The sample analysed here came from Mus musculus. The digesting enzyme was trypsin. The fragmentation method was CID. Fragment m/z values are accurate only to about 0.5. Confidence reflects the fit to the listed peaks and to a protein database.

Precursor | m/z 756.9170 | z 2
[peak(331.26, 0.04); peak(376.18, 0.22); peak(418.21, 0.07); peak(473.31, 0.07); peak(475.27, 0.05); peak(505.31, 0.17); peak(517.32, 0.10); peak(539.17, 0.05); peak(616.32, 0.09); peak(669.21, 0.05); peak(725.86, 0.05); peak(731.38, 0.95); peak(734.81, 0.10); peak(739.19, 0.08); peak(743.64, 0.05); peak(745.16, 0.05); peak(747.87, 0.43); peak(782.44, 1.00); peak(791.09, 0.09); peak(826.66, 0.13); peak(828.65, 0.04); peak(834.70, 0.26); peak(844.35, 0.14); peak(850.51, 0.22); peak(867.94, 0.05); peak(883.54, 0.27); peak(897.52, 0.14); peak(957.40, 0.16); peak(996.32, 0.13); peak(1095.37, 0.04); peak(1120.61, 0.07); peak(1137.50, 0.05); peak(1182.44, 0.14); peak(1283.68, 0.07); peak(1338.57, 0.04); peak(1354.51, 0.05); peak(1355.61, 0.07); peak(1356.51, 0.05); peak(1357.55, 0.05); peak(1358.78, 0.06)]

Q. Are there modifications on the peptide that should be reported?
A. Yes. On the peptide: a TMT 6/10/11-plex tag on the N-terminus and dioxidation on W9.

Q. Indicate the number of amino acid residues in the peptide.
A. It has 10 residues.

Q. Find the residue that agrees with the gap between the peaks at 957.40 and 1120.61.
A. A difference of 163.21 is observed; it matches tyrosine (Y), residue mass 163.06.

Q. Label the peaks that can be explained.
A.
ion	m/z
y4	669.21
y5	782.44
y6	897.52
y7	996.32
y8	1095.37
y9	1182.44
b1	331.26
b2	418.21
b3	517.32
b4	616.32
b5	731.38
b6	844.35
b7	957.40
b8	1120.61
b9	1338.57
y2-NH3	376.18
p-H2O++	747.87

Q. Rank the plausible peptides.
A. (tmt)-TSVVDLLYW(diox)R
Chance of being right: 0.90
Runners-up: nothing close

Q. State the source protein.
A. Reticulon-4 (Rtn4, Q99P72), residues 973 to 982.

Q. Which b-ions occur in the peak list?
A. b1, b2, b3, b4, b5, b6, b7, b8 and b9.